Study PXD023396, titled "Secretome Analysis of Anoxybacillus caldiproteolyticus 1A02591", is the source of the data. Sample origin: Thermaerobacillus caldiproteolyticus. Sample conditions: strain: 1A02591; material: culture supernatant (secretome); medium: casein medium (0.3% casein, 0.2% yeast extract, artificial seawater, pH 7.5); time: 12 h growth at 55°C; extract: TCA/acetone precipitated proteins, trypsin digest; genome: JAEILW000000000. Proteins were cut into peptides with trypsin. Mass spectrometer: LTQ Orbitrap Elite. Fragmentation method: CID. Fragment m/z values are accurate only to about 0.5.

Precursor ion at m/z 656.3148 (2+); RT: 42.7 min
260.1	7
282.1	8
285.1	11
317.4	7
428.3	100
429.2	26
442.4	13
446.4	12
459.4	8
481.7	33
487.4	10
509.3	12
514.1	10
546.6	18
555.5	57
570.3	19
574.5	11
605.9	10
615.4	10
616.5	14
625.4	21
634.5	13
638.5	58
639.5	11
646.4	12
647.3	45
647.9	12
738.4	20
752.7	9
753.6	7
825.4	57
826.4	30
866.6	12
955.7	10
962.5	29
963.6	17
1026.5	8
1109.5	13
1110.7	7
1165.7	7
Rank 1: TTFHSYEEGLK - 99%
Modified residues: none
Molecular formula: C59H86N14O20
Calculated mass: 1310.6143 Da
Mass error: +0.6 ppm
Share of listed intensity explained: 58%
Protein match: Rubrerythrin (HNR31_003413, A0A7W0C0B9)
Organism: Thermaerobacillus caldiproteolyticus
Measured neutral mass: 1310.615 Da
Fragment ions:
428.3: y4-H2O
825.4: y7
555.5: y9++
647.3: p-H2O++
481.7: y8++
826.4: y7 M+1
962.5: y8
738.4: y6
963.6: y8 M+1
1109.5: y9
446.4: y4
487.4: b4
605.9: y10++
1165.7: b10
260.1: y2
1110.7: y9 M+1
317.4: y3